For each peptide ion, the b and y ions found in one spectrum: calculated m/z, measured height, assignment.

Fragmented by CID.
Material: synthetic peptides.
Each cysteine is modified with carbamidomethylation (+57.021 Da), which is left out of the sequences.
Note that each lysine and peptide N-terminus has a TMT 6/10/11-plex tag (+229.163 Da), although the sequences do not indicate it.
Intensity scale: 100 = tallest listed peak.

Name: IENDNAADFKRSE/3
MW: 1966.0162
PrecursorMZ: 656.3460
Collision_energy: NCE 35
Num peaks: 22
235.092 1 y2
343.254 5 b1
374.729 2 y4++
391.194 1 y3
448.264 100 y5++
472.297 8 b2
505.777 5 y6++
541.296 3 y7++
576.814 3 y8++
586.340 5 b3
633.836 90 y9++
691.349 3 y10++
701.367 43 b4
748.451 14 y4
788.922 4 b10++
812.892 14 y12++
815.410 6 b5
886.447 4 b6
895.520 6 y5
957.484 3 b7
1010.547 2 y6
1072.511 30 b8

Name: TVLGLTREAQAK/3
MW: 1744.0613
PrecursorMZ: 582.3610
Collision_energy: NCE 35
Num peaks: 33
188.642 3 y1++
224.160 2 y2++
288.189 2 y3++
331.218 27 b1
376.276 54 y1
430.286 32 b2
447.313 78 y2
466.280 9 y6++
485.816 31 b7++
516.804 11 y7++
543.370 39 b3
550.337 32 b8++
573.346 7 y8++
575.371 25 y3
585.856 4 b9++
600.392 31 b4
601.856 48 y9++
646.409 55 y4
649.885 36 b10++
658.398 49 y10++
685.404 33 b11++
707.933 100 y11++
713.476 56 b5
775.451 40 y5
814.524 21 b6
970.625 1 b7
1032.600 1 y7
1099.667 1 b8
1170.704 2 b9
1202.705 3 y9
1298.763 3 b10
1369.800 1 b11
1414.858 1 y11

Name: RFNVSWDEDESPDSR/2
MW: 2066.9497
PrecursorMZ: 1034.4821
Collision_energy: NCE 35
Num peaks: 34
377.178 2 y3
386.271 4 b1
474.231 4 y4
533.340 2 b2
561.263 35 y5
567.798 5 b7++
632.320 1 b8++
647.383 3 b3
689.833 4 b9++
690.305 66 y6
746.451 7 b4
754.354 2 b10++
797.870 3 b11++
805.332 30 y7
833.483 3 b5
846.397 3 b12++
903.910 8 b13++
934.375 69 y8
947.426 8 b14++
1019.562 9 b6
1049.402 4 y9
1134.589 100 b7
1235.481 4 y10
1263.632 16 b8
1322.513 5 y11
1378.659 100 b9
1421.582 4 y12
1507.702 26 b10
1535.625 3 y13
1594.734 6 b11
1682.693 8 y14
1691.786 3 b12
1806.813 84 b13
1893.845 3 b14

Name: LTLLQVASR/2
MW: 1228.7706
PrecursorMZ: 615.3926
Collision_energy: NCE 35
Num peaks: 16
175.119 5 y1
262.151 3 y2
333.188 5 y3
343.254 39 b1
432.257 8 y4
444.302 18 b2
557.386 35 b3
560.315 11 y5
670.470 30 b4
673.399 23 y6
786.483 22 y7
798.529 47 b5
887.531 100 y8
897.597 28 b6
968.634 24 b7
1055.666 18 b8

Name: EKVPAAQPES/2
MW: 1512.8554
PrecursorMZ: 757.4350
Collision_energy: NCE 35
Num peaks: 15
332.145 11 y3
359.213 3 b1
492.318 7 b5++
527.837 14 b6++
578.332 13 y9++
591.866 100 b7++
640.392 2 b8++
699.331 9 y7
704.914 37 b9++
716.471 6 b2
815.539 20 b3
983.629 4 b5
1054.666 9 b6
1155.657 2 y9
1182.725 32 b7

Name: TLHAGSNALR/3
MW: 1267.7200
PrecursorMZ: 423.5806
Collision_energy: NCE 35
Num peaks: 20
175.119 5 y1
288.203 5 y2
291.184 100 b3++
326.703 34 b4++
331.218 6 b1
344.690 7 y7++
355.213 19 b5++
359.240 6 y3
398.729 8 b6++
413.220 7 y8++
444.302 71 b2
455.751 8 b7++
469.762 1 y9++
473.283 8 y4
491.269 19 b8++
547.811 7 b9++
560.315 14 y5
581.361 24 b3
617.337 56 y6
688.374 52 y7

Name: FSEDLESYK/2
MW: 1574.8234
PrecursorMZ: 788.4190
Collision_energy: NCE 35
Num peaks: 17
376.276 15 y1
377.239 11 b1
378.210 1 y4++
464.271 6 b2
539.339 11 y2
593.313 16 b3
626.371 42 y3
708.340 100 b4
755.414 17 y4
821.424 13 b5
868.498 81 y5
950.467 36 b6
983.525 22 y6
1037.499 11 b7
1112.567 7 y7
1199.599 26 y8
1200.562 13 b8

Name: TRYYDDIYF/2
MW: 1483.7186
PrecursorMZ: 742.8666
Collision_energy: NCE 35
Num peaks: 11
329.150 4 y2
407.226 1 b4++
464.740 28 b5++
522.253 100 b6++
577.761 2 y8++
578.795 26 b7++
660.327 34 b8++
928.473 3 b5
1043.500 9 b6
1156.584 14 b7
1319.647 2 b8

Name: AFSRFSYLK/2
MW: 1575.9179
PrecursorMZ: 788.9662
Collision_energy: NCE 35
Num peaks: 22
301.207 22 b1
376.276 100 y1
448.276 24 b2
463.258 1 b6++
489.360 43 y2
521.816 6 y6++
535.308 13 b3
544.790 16 b7++
565.332 15 y7++
601.332 26 b8++
638.866 19 y8++
652.423 31 y3
691.409 55 b4
739.455 58 y4
838.477 9 b5
886.524 88 y5
925.509 16 b6
1042.625 8 y6
1088.573 34 b7
1129.657 15 y7
1201.657 85 b8
1276.725 25 y8

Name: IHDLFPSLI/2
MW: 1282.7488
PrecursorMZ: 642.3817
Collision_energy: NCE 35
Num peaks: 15
245.186 3 y2
332.218 1 y3
343.254 1 b1
354.716 4 b4++
428.250 10 b5++
429.271 54 y4
476.776 6 b6++
480.313 2 b2
520.292 17 b7++
576.339 23 y5
595.340 5 b3
689.423 1 y6
708.424 18 b4
855.493 100 b5
1039.577 2 b7